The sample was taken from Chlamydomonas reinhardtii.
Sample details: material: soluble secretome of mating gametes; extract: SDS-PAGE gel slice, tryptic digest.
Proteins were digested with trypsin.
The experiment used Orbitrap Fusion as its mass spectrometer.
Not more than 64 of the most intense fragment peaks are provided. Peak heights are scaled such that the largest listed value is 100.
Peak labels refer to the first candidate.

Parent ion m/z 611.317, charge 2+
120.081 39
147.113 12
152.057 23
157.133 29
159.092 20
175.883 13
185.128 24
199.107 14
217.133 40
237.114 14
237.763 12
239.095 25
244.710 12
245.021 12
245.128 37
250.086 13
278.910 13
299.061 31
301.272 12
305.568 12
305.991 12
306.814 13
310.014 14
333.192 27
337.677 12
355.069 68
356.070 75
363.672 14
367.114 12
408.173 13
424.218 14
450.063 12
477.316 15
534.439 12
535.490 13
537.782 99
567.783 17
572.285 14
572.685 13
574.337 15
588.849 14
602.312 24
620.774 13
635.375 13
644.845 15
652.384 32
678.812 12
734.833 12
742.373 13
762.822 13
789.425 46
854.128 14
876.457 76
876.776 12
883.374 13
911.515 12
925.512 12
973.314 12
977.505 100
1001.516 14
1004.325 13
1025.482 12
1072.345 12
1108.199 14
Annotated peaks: 147.113 [y1]; 333.192 [y2]; 574.337 [y5]; 789.425 [y8]; 876.457 [y9]; 977.505 [y10]; 537.782 [y11^2]; 245.128 [b2]; 217.133 [a2]; 602.312 [precursor-18^2]; 120.081 [F immonium]; 159.092 [W immonium]
Peptide call: FPTSGGTGAIWK
Certainty: very strong, 99%
Also possible: n/a
Mods: none
Formula: C57H84N14O16
Calculated mass: 1220.6190 Da
Intensity explained: 38%
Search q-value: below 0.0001
Stretches of unproven order: G5-T7, G8-I10